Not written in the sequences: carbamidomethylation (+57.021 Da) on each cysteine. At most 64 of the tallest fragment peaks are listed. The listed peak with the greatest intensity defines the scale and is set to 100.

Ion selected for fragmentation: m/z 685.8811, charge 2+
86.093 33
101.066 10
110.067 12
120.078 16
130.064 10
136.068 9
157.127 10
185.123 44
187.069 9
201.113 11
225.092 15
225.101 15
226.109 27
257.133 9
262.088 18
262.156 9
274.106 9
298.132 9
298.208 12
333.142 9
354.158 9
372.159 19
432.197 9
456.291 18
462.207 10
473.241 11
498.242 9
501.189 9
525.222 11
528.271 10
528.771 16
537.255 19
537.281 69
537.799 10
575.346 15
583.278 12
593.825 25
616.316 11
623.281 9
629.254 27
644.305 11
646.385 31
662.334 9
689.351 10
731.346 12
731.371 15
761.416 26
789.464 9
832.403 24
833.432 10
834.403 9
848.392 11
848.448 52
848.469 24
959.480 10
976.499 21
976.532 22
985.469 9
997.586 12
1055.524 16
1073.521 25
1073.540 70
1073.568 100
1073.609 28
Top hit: LALPQSDASLLSR [firm, 99%]
Calculated monoisotopic mass: 1369.7565 Da | Precursor mass error: -6.5 ppm | Intensity explained: 33% | Backbone bonds with an ion: 8 of 12 | Observed mass: 1369.748 Da | Order taken from the database: L1-A2, S9-L11, S12-R13
Peak identities: 262.156 y2; 298.208 b3; 528.271 y10-H2O++; 528.771 y10-NH3++; 537.281 y10++; 575.346 y5; 593.825 y11++; 646.385 y6; 761.416 y7; 848.448 y8; 959.480 y9-NH3; 976.499 y9; 1073.568 y10

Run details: The sample material stems from Homo sapiens. Recorded for this sample: strain: induced pluripotent stem cell line 606A1, passage 46; material: cell lysate. The protein sample was treated with trypsin for digestion. Instrument | TripleTOF 5600.